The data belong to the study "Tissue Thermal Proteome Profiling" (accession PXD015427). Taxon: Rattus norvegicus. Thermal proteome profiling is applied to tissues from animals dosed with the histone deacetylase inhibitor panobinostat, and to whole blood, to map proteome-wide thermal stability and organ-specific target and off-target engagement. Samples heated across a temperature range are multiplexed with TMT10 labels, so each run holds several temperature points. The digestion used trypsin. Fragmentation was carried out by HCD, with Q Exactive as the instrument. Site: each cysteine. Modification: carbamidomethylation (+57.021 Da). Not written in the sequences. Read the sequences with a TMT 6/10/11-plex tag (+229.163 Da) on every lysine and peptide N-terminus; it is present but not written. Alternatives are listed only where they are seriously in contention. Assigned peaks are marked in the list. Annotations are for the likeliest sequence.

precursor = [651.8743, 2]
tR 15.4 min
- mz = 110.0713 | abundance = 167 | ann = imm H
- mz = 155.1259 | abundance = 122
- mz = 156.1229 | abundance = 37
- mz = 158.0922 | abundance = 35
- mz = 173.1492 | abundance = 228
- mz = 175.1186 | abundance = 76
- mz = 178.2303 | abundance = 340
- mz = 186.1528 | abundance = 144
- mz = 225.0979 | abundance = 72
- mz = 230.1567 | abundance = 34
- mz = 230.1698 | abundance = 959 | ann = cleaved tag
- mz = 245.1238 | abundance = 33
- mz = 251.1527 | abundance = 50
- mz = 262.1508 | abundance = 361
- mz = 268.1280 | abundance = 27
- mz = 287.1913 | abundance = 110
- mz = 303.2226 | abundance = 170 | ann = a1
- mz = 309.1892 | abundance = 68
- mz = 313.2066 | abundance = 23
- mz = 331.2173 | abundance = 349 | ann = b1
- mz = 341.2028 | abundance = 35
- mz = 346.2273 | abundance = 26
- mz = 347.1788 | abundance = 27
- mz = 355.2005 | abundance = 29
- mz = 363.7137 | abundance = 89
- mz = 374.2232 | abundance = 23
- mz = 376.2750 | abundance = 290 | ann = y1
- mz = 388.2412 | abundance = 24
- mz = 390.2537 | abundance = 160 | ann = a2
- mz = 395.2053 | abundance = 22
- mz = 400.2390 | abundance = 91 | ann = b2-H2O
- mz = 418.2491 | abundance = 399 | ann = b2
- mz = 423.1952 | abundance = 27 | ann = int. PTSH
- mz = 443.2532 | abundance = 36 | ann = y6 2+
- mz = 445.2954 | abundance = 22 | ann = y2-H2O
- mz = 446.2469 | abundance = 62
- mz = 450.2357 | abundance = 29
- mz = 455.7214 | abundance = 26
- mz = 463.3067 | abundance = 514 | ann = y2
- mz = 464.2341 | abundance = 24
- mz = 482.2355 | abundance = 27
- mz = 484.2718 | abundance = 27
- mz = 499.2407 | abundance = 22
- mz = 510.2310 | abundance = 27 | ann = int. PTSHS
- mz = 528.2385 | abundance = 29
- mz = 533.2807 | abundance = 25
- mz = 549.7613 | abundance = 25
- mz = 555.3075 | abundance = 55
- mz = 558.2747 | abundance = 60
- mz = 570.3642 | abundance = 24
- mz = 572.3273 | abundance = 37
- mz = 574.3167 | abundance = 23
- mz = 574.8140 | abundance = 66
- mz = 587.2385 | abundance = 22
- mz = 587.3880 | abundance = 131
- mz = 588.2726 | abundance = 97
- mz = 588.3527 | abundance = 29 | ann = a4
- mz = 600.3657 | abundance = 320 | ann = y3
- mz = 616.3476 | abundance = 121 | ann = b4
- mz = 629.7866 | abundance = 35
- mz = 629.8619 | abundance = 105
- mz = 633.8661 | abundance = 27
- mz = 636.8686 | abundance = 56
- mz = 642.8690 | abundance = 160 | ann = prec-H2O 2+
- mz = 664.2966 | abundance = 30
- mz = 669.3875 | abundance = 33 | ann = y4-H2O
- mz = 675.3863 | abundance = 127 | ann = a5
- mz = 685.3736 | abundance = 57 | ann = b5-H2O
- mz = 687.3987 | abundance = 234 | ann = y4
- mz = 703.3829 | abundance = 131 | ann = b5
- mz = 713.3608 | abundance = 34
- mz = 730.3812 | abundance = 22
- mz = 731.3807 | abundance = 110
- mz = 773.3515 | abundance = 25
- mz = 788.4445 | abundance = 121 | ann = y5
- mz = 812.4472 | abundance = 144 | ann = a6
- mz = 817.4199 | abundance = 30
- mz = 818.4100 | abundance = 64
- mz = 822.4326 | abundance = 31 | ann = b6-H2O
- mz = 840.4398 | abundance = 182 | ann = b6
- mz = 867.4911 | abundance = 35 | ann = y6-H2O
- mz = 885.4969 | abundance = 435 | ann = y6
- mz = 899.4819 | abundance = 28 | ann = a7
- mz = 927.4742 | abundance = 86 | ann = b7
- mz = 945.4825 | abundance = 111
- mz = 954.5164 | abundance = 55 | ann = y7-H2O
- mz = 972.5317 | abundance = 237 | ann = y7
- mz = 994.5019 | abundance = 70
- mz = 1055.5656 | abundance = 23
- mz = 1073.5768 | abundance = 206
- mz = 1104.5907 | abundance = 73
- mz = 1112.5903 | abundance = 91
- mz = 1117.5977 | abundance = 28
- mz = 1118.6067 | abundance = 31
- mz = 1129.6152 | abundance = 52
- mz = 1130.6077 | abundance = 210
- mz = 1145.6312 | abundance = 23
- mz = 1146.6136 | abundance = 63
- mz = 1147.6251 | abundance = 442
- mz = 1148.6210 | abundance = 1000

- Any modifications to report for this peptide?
  Modifications to report: none.

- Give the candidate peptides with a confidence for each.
  TSPTSHSK 99%